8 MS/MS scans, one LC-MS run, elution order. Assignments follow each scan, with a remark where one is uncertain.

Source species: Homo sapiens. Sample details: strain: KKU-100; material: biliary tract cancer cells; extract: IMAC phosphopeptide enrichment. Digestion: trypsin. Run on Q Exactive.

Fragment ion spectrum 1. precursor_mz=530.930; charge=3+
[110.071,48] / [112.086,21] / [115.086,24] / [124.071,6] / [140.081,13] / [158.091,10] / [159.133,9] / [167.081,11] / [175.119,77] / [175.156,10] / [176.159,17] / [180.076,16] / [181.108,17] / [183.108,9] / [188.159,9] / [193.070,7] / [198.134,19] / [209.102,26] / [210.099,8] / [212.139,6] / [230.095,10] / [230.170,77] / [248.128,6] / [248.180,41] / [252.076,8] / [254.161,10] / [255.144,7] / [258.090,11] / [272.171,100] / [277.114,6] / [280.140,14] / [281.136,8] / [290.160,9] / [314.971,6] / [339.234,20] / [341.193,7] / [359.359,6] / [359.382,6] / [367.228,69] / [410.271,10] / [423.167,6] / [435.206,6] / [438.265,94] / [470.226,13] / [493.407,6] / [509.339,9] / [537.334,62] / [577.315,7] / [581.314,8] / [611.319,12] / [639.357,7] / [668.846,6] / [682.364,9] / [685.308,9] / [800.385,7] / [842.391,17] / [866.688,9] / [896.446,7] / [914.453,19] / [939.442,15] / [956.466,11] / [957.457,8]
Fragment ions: {"175.119": "y1", "272.171": "y2", "367.228": "b1", "438.265": "b2", "537.334": "b3", "158.091": "y1-NH3", "254.161": "y2-H2O", "255.144": "y2-NH3", "341.193": "y3-H3PO4", "956.466": "y8-H3PO4", "611.319": "b9-H3PO4++", "339.234": "a1", "410.271": "a2", "509.339": "a3", "230.095": "int. PC[+57.0215]-CO", "258.090": "int. PC[+57.0215]", "110.071": "imm H", "112.086": "imm R-NH3", "230.170": "intact tag"}
Call: [+229.1629]-HAVPC[+57.0215]TTRS[+79.9663]PR (probable)

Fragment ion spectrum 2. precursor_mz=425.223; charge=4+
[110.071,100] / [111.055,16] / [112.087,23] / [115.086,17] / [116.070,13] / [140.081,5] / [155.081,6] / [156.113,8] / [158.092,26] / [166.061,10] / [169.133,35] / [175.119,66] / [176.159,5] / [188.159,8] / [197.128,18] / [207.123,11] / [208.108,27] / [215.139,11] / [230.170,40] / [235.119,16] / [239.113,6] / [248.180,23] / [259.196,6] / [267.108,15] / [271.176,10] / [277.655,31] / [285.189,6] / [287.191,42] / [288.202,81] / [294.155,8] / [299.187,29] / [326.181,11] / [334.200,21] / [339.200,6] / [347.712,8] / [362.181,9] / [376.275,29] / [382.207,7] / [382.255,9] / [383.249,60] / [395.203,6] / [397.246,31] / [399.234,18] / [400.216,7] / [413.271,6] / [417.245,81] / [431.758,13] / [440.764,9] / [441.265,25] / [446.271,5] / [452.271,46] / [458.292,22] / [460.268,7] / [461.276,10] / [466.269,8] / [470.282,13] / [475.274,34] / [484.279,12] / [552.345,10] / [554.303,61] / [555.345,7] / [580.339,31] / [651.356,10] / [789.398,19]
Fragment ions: {"175.119": "y1", "288.202": "y2", "417.245": "y3", "554.303": "y4", "277.655": "y4++", "651.356": "y5", "326.181": "y5++", "287.191": "b1", "441.265": "b3", "299.187": "b4++", "347.712": "b5++", "397.246": "b6++", "440.764": "b7++", "158.092": "y1-NH3", "271.176": "y2-NH3", "399.234": "y3-H2O", "400.216": "y3-NH3", "580.339": "b4-NH3", "339.200": "b5-NH3++", "431.758": "b7-H2O++", "475.274": "b8-H3PO4++", "259.196": "a1", "413.271": "a3", "155.081": "int. PG", "169.133": "int. PV-CO", "197.128": "int. PV", "207.123": "int. PH-CO", "235.119": "int. PH", "239.113": "int. HE-CO", "267.108": "int. HE", "110.071": "imm H", "112.087": "imm R-NH3", "230.170": "intact tag"}
Call: [+229.1629]-GPGRPVSS[+79.9663]PHELR (uncertain) / [+229.1629]-GPGRPVS[+79.9663]SPHELR (uncertain)
The doubt is over which residue is modified.

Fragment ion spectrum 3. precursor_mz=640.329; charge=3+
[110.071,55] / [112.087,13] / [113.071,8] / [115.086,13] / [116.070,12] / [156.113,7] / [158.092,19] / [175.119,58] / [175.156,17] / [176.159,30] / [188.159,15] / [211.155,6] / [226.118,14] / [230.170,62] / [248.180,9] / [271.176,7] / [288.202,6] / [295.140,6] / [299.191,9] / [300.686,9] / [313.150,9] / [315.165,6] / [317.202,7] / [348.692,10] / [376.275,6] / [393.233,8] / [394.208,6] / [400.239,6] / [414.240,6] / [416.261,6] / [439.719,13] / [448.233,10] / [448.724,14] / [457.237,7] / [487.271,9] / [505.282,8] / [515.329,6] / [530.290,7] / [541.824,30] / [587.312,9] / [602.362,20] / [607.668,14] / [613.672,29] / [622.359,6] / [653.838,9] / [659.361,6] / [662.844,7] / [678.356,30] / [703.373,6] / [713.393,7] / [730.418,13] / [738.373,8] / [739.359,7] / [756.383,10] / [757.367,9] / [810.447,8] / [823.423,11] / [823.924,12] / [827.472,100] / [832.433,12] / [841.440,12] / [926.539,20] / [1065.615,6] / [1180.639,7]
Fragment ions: {"175.119": "y1", "288.202": "y2", "416.261": "y3", "515.329": "y4", "602.362": "y5", "730.418": "y6", "827.472": "y7", "414.240": "y7++", "926.539": "y8", "541.824": "y9++", "317.202": "b1", "158.092": "y1-NH3", "271.176": "y2-NH3", "713.393": "y6-NH3", "810.447": "y7-NH3", "1065.615": "y9-NH3", "1180.639": "y10-NH3", "400.239": "b2-H3PO4", "487.271": "b3-H3PO4", "739.359": "b5-H3PO4", "448.233": "b6-H3PO4++", "653.838": "b10-H3PO4++", "703.373": "b11-H3PO4++", "607.668": "precursor-H3PO4+++", "226.118": "int. PQ", "295.140": "int. PQS-H2O", "313.150": "int. PQS", "315.165": "int. QSV", "110.071": "imm H", "112.087": "imm R-NH3", "230.170": "intact tag"}
Call: [+229.1629]-ST[+79.9663]SHDRVPQSVQIR (uncertain) / [+229.1629]-STS[+79.9663]HDRVPQSVQIR (outside chance) / [+229.1629]-S[+79.9663]TSHDRVPQSVQIR (outside chance)
The doubt is over which residue is modified.

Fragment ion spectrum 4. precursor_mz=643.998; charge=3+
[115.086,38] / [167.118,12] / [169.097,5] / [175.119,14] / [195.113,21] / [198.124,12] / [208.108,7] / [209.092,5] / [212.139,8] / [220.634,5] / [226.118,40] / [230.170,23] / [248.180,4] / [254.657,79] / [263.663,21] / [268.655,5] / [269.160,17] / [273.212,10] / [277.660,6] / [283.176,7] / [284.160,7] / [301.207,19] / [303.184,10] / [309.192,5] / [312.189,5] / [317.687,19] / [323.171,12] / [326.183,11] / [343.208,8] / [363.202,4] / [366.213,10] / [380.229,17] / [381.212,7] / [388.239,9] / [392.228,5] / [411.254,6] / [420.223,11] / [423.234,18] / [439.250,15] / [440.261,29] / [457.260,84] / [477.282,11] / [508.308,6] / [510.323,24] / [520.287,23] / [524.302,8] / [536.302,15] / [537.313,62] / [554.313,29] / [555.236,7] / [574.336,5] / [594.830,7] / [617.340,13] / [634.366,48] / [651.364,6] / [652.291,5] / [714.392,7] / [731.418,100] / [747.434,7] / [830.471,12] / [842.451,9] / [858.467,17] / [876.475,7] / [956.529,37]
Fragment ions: {"175.119": "y1", "343.208": "y3", "440.261": "y4", "220.634": "y4++", "537.313": "y5", "269.160": "y5++", "634.366": "y6", "317.687": "y6++", "731.418": "y7", "366.213": "y7++", "956.529": "y9", "301.207": "b1", "388.239": "b2", "555.236": "b3", "652.291": "b4", "326.183": "y3-NH3", "423.234": "y4-NH3", "520.287": "y5-NH3", "617.340": "y6-NH3", "714.392": "y7-NH3", "842.451": "y8-NH3", "457.260": "b3-H3PO4", "554.313": "b4-H3PO4", "651.364": "b5-H3PO4", "876.475": "b7-H3PO4", "273.212": "a1", "167.118": "int. PP-CO", "169.097": "int. PA", "195.113": "int. PP", "198.124": "int. PQ-CO", "226.118": "int. PQ", "323.171": "int. PPQ", "363.202": "int. PPPA", "420.223": "int. PPPQ", "230.170": "intact tag"}
Call: [+229.1629]-ASS[+79.9663]PPPQPQPPPPPAR (secure)

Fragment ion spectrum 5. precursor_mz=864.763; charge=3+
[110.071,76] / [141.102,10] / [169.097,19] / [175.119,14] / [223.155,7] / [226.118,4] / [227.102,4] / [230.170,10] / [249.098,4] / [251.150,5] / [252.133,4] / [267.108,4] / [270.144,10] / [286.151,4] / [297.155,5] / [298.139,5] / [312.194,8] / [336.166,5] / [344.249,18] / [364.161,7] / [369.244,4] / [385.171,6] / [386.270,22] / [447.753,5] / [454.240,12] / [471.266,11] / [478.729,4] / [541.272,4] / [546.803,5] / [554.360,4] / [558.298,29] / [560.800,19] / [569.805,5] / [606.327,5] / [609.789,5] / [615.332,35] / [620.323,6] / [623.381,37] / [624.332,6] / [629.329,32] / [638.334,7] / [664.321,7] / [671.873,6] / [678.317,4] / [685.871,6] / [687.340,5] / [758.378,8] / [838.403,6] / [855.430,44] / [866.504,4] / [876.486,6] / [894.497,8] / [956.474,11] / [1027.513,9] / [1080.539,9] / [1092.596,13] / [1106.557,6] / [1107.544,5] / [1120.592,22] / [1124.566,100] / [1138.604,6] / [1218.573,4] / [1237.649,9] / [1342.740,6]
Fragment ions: {"175.119": "y1", "471.266": "y4", "558.298": "y5", "687.340": "y6", "758.378": "y7", "855.430": "y8", "956.474": "y9", "1027.513": "y10", "1124.566": "y11", "1237.649": "y12", "386.270": "b1", "554.360": "b3", "1218.573": "b9", "609.789": "b9++", "678.317": "b10++", "286.151": "y2-NH3", "454.240": "y4-NH3", "541.272": "y5-NH3", "838.403": "y8-NH3", "1106.557": "y11-H2O", "1107.544": "y11-NH3", "623.381": "b4-H3PO4", "312.194": "b4-H3PO4++", "894.497": "b7-H3PO4", "447.753": "b7-H3PO4++", "1120.592": "b9-H3PO4", "560.800": "b9-H3PO4++", "629.329": "b10-H3PO4++", "685.871": "b11-H3PO4++", "141.102": "int. PA-CO", "169.097": "int. PA", "223.155": "int. HL-CO", "227.102": "int. PE", "249.098": "int. EH-H2O", "251.150": "int. HL", "252.133": "int. PAT-H2O", "267.108": "int. EH", "270.144": "int. PAT", "297.155": "int. PAQ", "298.139": "int. PAE", "364.161": "int. PEH", "385.171": "int. PAES", "110.071": "imm H", "230.170": "intact tag"}
Call: [+229.1629]-RPAS[+79.9663]PSSPEHLPATPAESPAQR (secure)

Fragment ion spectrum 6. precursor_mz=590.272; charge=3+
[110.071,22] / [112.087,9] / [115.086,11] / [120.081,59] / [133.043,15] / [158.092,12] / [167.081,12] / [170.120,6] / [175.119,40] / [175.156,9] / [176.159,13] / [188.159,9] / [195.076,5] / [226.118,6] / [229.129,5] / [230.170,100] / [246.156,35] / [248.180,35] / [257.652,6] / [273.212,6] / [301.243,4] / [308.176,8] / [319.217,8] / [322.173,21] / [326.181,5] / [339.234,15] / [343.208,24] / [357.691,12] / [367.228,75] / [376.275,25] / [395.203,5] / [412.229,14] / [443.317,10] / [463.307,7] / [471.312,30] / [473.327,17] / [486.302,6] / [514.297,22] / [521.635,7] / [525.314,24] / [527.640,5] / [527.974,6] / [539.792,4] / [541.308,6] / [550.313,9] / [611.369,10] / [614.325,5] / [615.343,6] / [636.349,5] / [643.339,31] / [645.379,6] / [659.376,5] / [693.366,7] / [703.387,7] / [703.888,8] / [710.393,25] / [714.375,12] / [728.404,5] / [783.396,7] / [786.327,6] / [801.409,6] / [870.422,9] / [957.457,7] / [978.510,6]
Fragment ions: {"175.119": "y1", "246.156": "y2", "343.208": "y3", "367.228": "b1", "514.297": "b2", "257.652": "b2++", "643.339": "b3", "322.173": "b3++", "714.375": "b4", "357.691": "b4++", "801.409": "b5", "158.092": "y1-NH3", "229.129": "y2-NH3", "326.181": "y3-NH3", "412.229": "y4-H3PO4", "525.314": "y5-H3PO4", "710.393": "y7-H3PO4", "870.422": "y8-H3PO4", "957.457": "y9-H3PO4", "783.396": "b5-H2O", "339.234": "a1", "486.302": "a2", "615.343": "a3", "110.071": "imm H", "112.087": "imm R-NH3", "120.081": "imm F", "133.043": "imm C(cam)", "230.170": "intact tag"}
Call: [+229.1629]-HFEASC[+57.0215]GQLS[+79.9663]PAR (secure)

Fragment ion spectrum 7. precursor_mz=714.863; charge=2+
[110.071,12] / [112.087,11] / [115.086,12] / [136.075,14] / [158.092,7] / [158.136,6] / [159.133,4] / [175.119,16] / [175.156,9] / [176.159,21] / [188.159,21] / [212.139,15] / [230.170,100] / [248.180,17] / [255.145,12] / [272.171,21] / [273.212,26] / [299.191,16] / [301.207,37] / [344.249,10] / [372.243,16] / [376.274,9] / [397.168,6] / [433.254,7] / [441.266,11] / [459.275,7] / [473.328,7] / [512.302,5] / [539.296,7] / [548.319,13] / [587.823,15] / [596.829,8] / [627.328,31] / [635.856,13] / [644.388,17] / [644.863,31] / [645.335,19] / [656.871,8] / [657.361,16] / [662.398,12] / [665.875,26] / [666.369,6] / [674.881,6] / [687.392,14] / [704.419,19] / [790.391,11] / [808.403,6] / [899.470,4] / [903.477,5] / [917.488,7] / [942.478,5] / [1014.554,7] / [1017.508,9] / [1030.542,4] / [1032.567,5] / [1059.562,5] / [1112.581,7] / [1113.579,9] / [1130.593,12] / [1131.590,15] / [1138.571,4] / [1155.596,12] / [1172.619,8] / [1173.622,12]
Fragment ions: {"175.119": "y1", "272.171": "y2", "704.419": "y5", "301.207": "b1", "372.243": "b2", "158.092": "y1-NH3", "255.145": "y2-NH3", "687.392": "y5-NH3", "1030.542": "y9-H3PO4", "441.266": "b3-H3PO4", "512.302": "b4-H3PO4", "627.328": "b5-H3PO4", "790.391": "b6-H3PO4", "903.477": "b7-H3PO4", "273.212": "a1", "344.249": "a2", "665.875": "precursor-H3PO4++", "433.254": "int. YLR", "112.087": "imm R-NH3", "136.075": "imm Y", "230.170": "intact tag"}
Call: [+229.1629]-AAS[+79.9663]ADYLRPR (secure)

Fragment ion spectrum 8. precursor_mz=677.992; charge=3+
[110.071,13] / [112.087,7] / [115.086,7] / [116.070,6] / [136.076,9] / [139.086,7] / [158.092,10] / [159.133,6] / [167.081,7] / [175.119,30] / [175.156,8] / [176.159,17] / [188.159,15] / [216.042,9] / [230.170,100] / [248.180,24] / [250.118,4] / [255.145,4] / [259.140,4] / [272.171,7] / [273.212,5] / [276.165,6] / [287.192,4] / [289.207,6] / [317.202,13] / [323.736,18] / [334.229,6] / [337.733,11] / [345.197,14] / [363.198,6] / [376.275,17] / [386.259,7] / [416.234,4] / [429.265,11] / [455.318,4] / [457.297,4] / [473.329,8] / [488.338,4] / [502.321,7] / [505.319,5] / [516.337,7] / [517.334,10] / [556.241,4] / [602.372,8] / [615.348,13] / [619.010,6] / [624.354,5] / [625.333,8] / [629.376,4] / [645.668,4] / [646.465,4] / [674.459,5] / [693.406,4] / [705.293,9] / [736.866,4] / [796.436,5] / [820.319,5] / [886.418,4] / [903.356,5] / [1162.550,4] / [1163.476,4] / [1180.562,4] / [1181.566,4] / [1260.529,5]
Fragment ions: {"175.119": "y1", "276.165": "y2", "363.198": "y3", "705.293": "y5", "820.319": "y6", "317.202": "b1", "674.459": "b2", "337.733": "b2++", "386.259": "b3++", "158.092": "y1-NH3", "259.140": "y2-NH3", "903.356": "y7-H3PO4", "1163.476": "y9-H3PO4", "1260.529": "y10-H3PO4", "615.348": "b7-H3PO4++", "736.866": "b8-H3PO4++", "289.207": "a1", "646.465": "a2", "112.087": "imm R-NH3", "136.076": "imm Y", "216.042": "imm Y(ph)", "230.170": "intact tag"}
Call: [+229.1629]-SK[+229.1629]PPYT[+79.9663]DY[+79.9663]VSTR (secure)